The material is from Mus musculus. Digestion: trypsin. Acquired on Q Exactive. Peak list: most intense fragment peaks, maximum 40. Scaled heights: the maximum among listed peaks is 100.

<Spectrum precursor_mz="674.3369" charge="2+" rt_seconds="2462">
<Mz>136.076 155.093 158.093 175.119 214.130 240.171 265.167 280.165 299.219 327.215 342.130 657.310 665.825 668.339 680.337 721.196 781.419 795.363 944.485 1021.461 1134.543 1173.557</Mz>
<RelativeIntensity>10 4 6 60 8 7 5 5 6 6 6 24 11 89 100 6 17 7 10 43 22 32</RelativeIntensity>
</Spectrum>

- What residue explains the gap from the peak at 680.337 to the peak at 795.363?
  Gap of 115.026 observed, consistent with residue mass 115.027 for aspartate (D).

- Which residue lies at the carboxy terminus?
  It is arginine (R).

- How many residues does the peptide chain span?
  Residue count: 10.

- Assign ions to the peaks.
  175.119 y(1) +R | 680.337 y(5) | 795.363 y(6) +D | 1021.461 y(8) +PE | 1134.543 y(9) +L | 214.130 b(1) +[+57.0215]-R | 327.215 b(2) +L | 668.339 b(5) +PED | 781.419 b(6) +L | 944.485 b(7) +Y | 1173.557 b(9) +ND | 158.093 y(1)-NH3 | 299.219 a(2) | 665.825 precursor-NH3^2 | 342.130 internal PED | 136.076 imm Y

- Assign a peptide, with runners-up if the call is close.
  [+57.0215]-RLPEDLYNDR
Confidence in the match: 0.90
Other contenders: none

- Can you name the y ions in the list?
  y1, y5, y6, y8 and y9.

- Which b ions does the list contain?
  b1, b2, b5, b6, b7 and b9.

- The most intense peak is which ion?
  The peak at m/z 680.337 belongs to y(5), i.e. the last 5 residues (LYNDR), charge 1+.